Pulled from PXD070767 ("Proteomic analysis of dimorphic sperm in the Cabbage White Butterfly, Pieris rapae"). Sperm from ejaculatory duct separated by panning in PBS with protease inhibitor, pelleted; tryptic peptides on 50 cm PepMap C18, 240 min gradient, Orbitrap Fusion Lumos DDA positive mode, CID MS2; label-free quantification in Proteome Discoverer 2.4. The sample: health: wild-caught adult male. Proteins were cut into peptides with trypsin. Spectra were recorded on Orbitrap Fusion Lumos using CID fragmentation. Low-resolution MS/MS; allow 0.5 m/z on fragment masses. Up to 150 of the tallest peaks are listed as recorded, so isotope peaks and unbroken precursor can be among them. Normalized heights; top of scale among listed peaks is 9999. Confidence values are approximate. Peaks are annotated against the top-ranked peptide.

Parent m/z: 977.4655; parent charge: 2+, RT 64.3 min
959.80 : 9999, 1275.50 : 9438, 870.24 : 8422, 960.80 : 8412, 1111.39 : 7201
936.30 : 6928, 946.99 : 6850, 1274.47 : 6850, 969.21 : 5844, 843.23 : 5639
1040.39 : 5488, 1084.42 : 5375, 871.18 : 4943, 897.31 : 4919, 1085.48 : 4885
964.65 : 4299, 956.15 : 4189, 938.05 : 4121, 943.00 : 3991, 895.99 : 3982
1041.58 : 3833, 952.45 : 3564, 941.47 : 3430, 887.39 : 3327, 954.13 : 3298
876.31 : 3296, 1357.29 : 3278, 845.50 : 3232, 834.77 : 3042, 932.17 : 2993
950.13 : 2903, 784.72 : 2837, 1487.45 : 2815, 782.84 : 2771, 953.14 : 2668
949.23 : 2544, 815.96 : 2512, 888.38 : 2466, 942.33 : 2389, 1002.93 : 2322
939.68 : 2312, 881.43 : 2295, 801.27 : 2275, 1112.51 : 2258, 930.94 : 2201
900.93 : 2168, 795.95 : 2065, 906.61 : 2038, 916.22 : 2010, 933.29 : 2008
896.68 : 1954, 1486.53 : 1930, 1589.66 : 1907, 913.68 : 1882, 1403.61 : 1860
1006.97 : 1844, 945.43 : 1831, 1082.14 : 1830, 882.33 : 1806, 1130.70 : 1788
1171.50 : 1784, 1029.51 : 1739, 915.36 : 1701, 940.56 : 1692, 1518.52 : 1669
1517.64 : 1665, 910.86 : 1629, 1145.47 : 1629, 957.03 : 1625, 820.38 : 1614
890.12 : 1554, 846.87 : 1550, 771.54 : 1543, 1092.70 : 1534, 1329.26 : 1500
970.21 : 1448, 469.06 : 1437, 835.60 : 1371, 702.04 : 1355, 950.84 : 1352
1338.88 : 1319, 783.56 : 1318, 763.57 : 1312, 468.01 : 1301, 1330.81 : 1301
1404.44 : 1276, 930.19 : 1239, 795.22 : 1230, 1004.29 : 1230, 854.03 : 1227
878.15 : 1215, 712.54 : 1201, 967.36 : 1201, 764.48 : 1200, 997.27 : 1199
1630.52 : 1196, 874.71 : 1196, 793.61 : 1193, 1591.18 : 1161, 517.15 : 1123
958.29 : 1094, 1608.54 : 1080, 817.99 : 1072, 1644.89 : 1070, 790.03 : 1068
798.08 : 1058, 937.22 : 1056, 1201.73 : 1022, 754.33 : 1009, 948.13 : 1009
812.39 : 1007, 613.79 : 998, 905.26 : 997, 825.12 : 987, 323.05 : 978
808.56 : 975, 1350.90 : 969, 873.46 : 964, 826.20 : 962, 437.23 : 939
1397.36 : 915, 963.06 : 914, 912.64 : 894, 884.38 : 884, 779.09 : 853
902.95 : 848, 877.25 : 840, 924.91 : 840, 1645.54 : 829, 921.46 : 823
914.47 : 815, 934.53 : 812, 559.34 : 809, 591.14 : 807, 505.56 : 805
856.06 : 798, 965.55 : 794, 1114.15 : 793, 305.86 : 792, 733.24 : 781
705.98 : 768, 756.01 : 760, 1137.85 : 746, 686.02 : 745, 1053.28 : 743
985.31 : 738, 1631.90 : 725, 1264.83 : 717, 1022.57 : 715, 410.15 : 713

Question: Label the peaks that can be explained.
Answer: 468.01 (y4), 870.24 (y8), 969.21 (y9 +V), 1040.39 (y10 +A), 1111.39 (y11 +A), 1274.47 (y12 +Y), 1517.64 (y14 +DK), 815.96 (y15²⁺ +I), 895.99 (y16²⁺ +C[Carbamidomethyl]), 843.23 (b6), 985.31 (b8 +AA), 1084.42 (b9 +V), 1171.50 (b10 +S), 1486.53 (b13 +SLD), 1022.57 (y10-H2O), 305.86 (b2-H2O), 897.31 (b7-NH3), 871.18 (y8+i), 970.21 (y9+i), 1041.58 (y10+i), 1112.51 (y11+i), 1518.52 (y14+i)

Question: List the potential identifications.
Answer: YC[Carbamidomethyl]IDKYAAVSSLDGTYK (99%)

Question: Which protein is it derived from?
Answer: Uncharacterized protein (PIBRA_LOCUS14306, A0A9P0U064, Pieris brassicae), residues 153 to 169; it is shared, with other genes numbering 2.

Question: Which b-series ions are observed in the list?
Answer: b6, b8, b9, b10 and b13.

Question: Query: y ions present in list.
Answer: y4, y8, y9, y10, y11, y12, y14, y15 and y16.